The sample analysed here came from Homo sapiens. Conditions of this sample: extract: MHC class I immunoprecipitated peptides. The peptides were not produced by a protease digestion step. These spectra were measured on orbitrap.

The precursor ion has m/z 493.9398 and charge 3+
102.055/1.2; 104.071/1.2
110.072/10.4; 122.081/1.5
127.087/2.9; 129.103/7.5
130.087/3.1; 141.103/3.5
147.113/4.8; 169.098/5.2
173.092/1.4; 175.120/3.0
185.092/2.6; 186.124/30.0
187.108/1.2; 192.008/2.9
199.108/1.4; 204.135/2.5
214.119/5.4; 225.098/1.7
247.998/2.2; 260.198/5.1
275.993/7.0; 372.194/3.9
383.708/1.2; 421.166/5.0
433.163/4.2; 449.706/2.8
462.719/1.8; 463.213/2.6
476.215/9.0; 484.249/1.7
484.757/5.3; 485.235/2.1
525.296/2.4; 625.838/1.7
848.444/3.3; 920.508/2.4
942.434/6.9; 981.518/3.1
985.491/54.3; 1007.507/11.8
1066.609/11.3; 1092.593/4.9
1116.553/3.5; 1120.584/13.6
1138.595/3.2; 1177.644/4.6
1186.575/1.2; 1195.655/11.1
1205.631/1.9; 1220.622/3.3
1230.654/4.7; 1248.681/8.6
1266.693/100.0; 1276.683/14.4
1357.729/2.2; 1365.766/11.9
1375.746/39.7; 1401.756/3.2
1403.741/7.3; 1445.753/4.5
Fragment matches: 147.113 (y1), 260.198 (y2), 1066.609 (y8), 1195.655 (y9), 1266.693 (y10), 1365.766 (y11), 214.119 (b2), 1220.622 (b10), 129.103 (y1-H2O), 130.087 (y1-NH3), 525.296 (y8-NH3++), 1177.644 (y9-H2O), 1248.681 (y10-H2O), 186.124 (a2), 102.055 (imm(E)), 110.072 (imm(H))
Peptide candidates:
1. NVAEHQRKQEIK, 0.99
PTMs: none | Formula: C62H106N22O20 | Error: +1.5 ppm | Cleavages seen: 6 of 11 | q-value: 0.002 | Protein: Epidermal growth factor receptor kinase substrate 8 (EPS8, Q12929)